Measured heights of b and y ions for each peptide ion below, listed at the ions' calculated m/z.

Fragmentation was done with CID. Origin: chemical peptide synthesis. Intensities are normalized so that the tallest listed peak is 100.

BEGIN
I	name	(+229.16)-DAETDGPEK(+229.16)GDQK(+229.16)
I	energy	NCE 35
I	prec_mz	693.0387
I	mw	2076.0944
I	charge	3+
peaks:
(345.197 m/z, 4) b1
(376.276 m/z, 3) y1
(416.234 m/z, 2) b2
(504.334 m/z, 25) y2
(517.324 m/z, 12) y5^2
(545.277 m/z, 4) b3
(581.845 m/z, 2) y6^2
(619.361 m/z, 3) y3
(630.372 m/z, 3) y7^2
(646.325 m/z, 1) b4
(658.882 m/z, 100) y8^2
(676.383 m/z, 7) y4
(716.396 m/z, 3) y9^2
(729.877 m/z, 2) b10^2
(761.352 m/z, 51) b5
(766.920 m/z, 3) y10^2
(787.391 m/z, 30) b11^2
(831.441 m/z, 2) y11^2
(866.960 m/z, 7) y12^2
(915.426 m/z, 2) b7
(1044.468 m/z, 3) b8
(1162.683 m/z, 2) y6
END

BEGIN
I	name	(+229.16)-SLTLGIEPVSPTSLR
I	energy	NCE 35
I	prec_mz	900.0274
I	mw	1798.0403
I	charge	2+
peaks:
(317.202 m/z, 12) b1
(375.235 m/z, 1) y3
(430.286 m/z, 17) b2
(531.334 m/z, 32) b3
(573.336 m/z, 11) y5
(644.418 m/z, 29) b4
(660.367 m/z, 11) y6
(701.440 m/z, 38) b5
(741.930 m/z, 1) y14^2
(759.436 m/z, 2) y7
(814.524 m/z, 43) b6
(856.489 m/z, 100) y8
(943.566 m/z, 73) b7
(985.531 m/z, 41) y9
(1040.619 m/z, 3) b8
(1098.615 m/z, 14) y10
(1139.687 m/z, 14) b9
(1155.637 m/z, 63) y11
(1226.719 m/z, 11) b10
(1268.721 m/z, 26) y12
(1369.769 m/z, 26) y13
(1424.820 m/z, 2) b12
(1482.853 m/z, 11) y14
(1624.936 m/z, 6) b14
END

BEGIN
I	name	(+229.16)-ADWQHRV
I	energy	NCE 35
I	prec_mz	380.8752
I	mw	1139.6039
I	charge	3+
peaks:
(206.127 m/z, 10) y3^2
(270.156 m/z, 2) y4^2
(274.187 m/z, 10) y2
(363.196 m/z, 48) y5^2
(411.246 m/z, 80) y3
(416.234 m/z, 100) b2
(420.709 m/z, 3) y6^2
(434.219 m/z, 6) b5^2
(512.270 m/z, 6) b6^2
(539.305 m/z, 11) y4
(602.314 m/z, 17) b3
(730.372 m/z, 5) b4
END

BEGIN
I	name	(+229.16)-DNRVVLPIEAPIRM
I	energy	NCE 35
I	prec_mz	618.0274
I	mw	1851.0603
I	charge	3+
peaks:
(294.170 m/z, 2) y5^2
(308.174 m/z, 10) b3^2
(345.197 m/z, 33) b1
(357.708 m/z, 6) b4^2
(358.692 m/z, 2) y6^2
(407.243 m/z, 16) b5^2
(415.234 m/z, 1) y7^2
(459.240 m/z, 2) b2
(463.760 m/z, 37) y8^2
(512.311 m/z, 17) b7^2
(516.296 m/z, 8) y4
(520.302 m/z, 4) y9^2
(568.853 m/z, 43) b8^2
(569.836 m/z, 14) y10^2
(587.333 m/z, 56) y5
(633.374 m/z, 45) b9^2
(668.893 m/z, 30) b10^2
(697.421 m/z, 8) y12^2
(714.410 m/z, 1) b4
(716.376 m/z, 16) y6
(717.419 m/z, 12) b11^2
(754.443 m/z, 100) y13^2
(773.961 m/z, 13) b12^2
(813.478 m/z, 4) b5
(829.460 m/z, 6) y7
(926.513 m/z, 39) y8
(1039.597 m/z, 5) y9
(1138.665 m/z, 2) y10
(1237.734 m/z, 2) y11
END

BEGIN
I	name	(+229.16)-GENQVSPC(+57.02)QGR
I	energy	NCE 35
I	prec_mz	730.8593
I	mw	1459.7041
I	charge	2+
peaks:
(232.140 m/z, 8) y2
(287.192 m/z, 6) b1
(360.199 m/z, 6) y3
(402.195 m/z, 6) y7^2
(416.234 m/z, 27) b2
(466.224 m/z, 6) y8^2
(520.230 m/z, 10) y4
(530.277 m/z, 35) b3
(617.282 m/z, 90) y5
(658.336 m/z, 79) b4
(704.314 m/z, 100) y6
(757.404 m/z, 62) b5
(803.383 m/z, 33) y7
(844.436 m/z, 96) b6
(931.441 m/z, 31) y8
(1045.484 m/z, 40) y9
(1101.520 m/z, 12) b8
(1174.527 m/z, 6) y10
(1229.578 m/z, 6) b9
(1286.600 m/z, 12) b10
END

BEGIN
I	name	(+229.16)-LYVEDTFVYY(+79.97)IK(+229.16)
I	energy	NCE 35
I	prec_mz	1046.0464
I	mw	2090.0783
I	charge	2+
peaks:
(343.254 m/z, 14) b1
(376.276 m/z, 34) y1
(489.360 m/z, 15) y2
(506.318 m/z, 30) b2
(571.298 m/z, 2) y6^2
(605.386 m/z, 28) b3
(679.336 m/z, 1) y8^2
(732.389 m/z, 23) y3
(734.429 m/z, 37) b4
(743.857 m/z, 1) y9^2
(793.391 m/z, 1) y10^2
(849.456 m/z, 100) b5
(874.923 m/z, 5) y11^2
(895.453 m/z, 56) y4
(950.503 m/z, 28) b6
(994.521 m/z, 36) y5
(1097.572 m/z, 27) b7
(1141.590 m/z, 17) y6
(1196.640 m/z, 44) b8
(1242.637 m/z, 68) y7
(1357.664 m/z, 23) y8
(1359.703 m/z, 19) b9
(1486.707 m/z, 9) y9
(1585.775 m/z, 15) y10
(1602.733 m/z, 15) b10
(1715.817 m/z, 20) b11
(1748.839 m/z, 16) y11
END

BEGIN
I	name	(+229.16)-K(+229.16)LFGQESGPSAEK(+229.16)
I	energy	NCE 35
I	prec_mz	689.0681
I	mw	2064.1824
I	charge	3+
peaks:
(294.218 m/z, 6) b1^2
(350.760 m/z, 8) b2^2
(376.276 m/z, 31) y1
(380.724 m/z, 21) y5^2
(409.234 m/z, 4) y6^2
(424.294 m/z, 18) b3^2
(452.805 m/z, 8) b4^2
(505.318 m/z, 35) y2
(517.272 m/z, 35) y8^2
(576.355 m/z, 29) y3
(581.301 m/z, 5) y9^2
(581.355 m/z, 100) b6^2
(587.428 m/z, 12) b1
(624.871 m/z, 95) b7^2
(653.382 m/z, 98) b8^2
(663.387 m/z, 21) y4
(700.512 m/z, 6) b2
(701.908 m/z, 8) b9^2
(745.424 m/z, 31) b10^2
(760.440 m/z, 50) y5
(780.943 m/z, 16) b11^2
(817.462 m/z, 46) y6
(845.464 m/z, 36) b12^2
(847.581 m/z, 4) b3
(904.602 m/z, 43) b4
(1032.661 m/z, 8) b5
(1033.536 m/z, 13) y8
(1161.595 m/z, 9) y9
(1218.616 m/z, 9) y10
(1248.735 m/z, 8) b7
(1305.757 m/z, 12) b8
(1365.685 m/z, 2) y11
(1478.769 m/z, 1) y12
(1689.921 m/z, 1) b12
END

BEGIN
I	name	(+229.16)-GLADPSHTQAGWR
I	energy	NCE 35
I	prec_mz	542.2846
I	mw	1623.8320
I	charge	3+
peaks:
(175.119 m/z, 2) y1
(309.161 m/z, 1) y5^2
(359.685 m/z, 1) y6^2
(418.220 m/z, 3) y3
(428.215 m/z, 10) y7^2
(454.245 m/z, 4) b7^2
(471.313 m/z, 3) b3
(489.257 m/z, 5) y4
(504.769 m/z, 4) b8^2
(520.257 m/z, 73) y9^2
(568.799 m/z, 3) b9^2
(577.771 m/z, 2) y10^2
(586.340 m/z, 100) b4
(604.317 m/z, 3) b10^2
(617.315 m/z, 7) y5
(632.828 m/z, 4) b11^2
(669.831 m/z, 5) y12^2
(718.363 m/z, 15) y6
(725.867 m/z, 6) b12^2
(770.425 m/z, 6) b6
(855.422 m/z, 3) y7
END

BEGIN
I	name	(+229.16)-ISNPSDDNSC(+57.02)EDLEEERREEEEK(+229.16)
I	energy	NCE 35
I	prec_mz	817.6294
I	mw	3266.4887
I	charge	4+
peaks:
(343.254 m/z, 7) b1
(350.187 m/z, 1) y6^3
(376.276 m/z, 7) y1
(402.221 m/z, 26) y7^3
(430.286 m/z, 4) b2
(445.235 m/z, 12) y8^3
(446.727 m/z, 1) y5^2
(488.249 m/z, 12) y9^3
(505.318 m/z, 9) y2
(524.777 m/z, 6) y6^2
(531.264 m/z, 1) y10^3
(544.329 m/z, 19) b3
(568.958 m/z, 100) y11^3
(602.828 m/z, 6) y7^2
(607.301 m/z, 13) y12^3
(634.361 m/z, 10) y3
(650.315 m/z, 4) y13^3
(667.349 m/z, 3) y8^2
(703.658 m/z, 4) y14^3
(728.414 m/z, 6) b5
(731.870 m/z, 6) y9^2
(732.669 m/z, 6) y15^3
(763.404 m/z, 8) y4
(770.683 m/z, 80) y16^3
(792.691 m/z, 4) b18^3
(796.392 m/z, 9) y10^2
(809.026 m/z, 19) y17^3
(835.705 m/z, 9) b19^3
(843.441 m/z, 20) b6
(847.368 m/z, 4) y18^3
(852.934 m/z, 14) y11^2
(876.379 m/z, 2) y19^3
(878.719 m/z, 13) b20^3
(892.446 m/z, 4) y5
(908.729 m/z, 21) y20^3
(910.447 m/z, 3) y12^2
(921.733 m/z, 8) b21^3
(946.744 m/z, 6) y21^3
(958.468 m/z, 26) b7
(964.747 m/z, 6) b22^3
(974.969 m/z, 2) y13^2
(975.755 m/z, 39) y22^3
(1054.984 m/z, 3) y14^2
(1072.511 m/z, 3) b8
(1098.500 m/z, 3) y15^2
(1110.482 m/z, 3) b17^2
(1155.521 m/z, 2) y16^2
(1159.543 m/z, 2) b9
(1204.648 m/z, 1) y7
(1213.035 m/z, 2) y17^2
(1253.053 m/z, 1) b19^2
(1270.548 m/z, 1) y18^2
(1319.573 m/z, 1) b10
(1362.591 m/z, 2) y20^2
(1448.616 m/z, 2) b11
(1563.643 m/z, 11) b12
(1805.770 m/z, 1) b14
END

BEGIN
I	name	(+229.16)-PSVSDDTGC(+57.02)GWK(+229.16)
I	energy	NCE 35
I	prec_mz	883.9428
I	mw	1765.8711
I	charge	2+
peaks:
(376.276 m/z, 19) y1
(414.255 m/z, 14) b2
(513.323 m/z, 14) b3
(562.355 m/z, 7) y2
(600.355 m/z, 9) b4
(619.377 m/z, 15) y3
(715.382 m/z, 70) b5
(779.407 m/z, 10) y4
(830.409 m/z, 100) b6
(836.429 m/z, 19) y5
(931.457 m/z, 7) b7
(937.476 m/z, 95) y6
(988.478 m/z, 6) b8
(1052.503 m/z, 59) y7
(1148.509 m/z, 8) b9
(1167.530 m/z, 9) y8
(1205.531 m/z, 7) b10
(1254.562 m/z, 29) y9
(1353.631 m/z, 6) y10
(1391.610 m/z, 16) b11
(1440.663 m/z, 6) y11
END

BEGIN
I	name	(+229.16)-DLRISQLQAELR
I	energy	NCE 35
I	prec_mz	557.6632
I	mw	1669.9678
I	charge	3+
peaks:
(175.119 m/z, 2) y1
(288.203 m/z, 26) y2
(307.695 m/z, 2) b3^2
(345.197 m/z, 18) b1
(458.281 m/z, 1) b2
(471.782 m/z, 3) b6^2
(488.283 m/z, 3) y4
(528.324 m/z, 2) b7^2
(592.353 m/z, 14) b8^2
(614.382 m/z, 2) b3
(616.341 m/z, 4) y5
(627.872 m/z, 15) b9^2
(663.896 m/z, 62) y11^2
(692.393 m/z, 100) b10^2
(729.425 m/z, 3) y6
(748.935 m/z, 8) b11^2
(944.516 m/z, 1) y8
(1057.600 m/z, 1) y9
END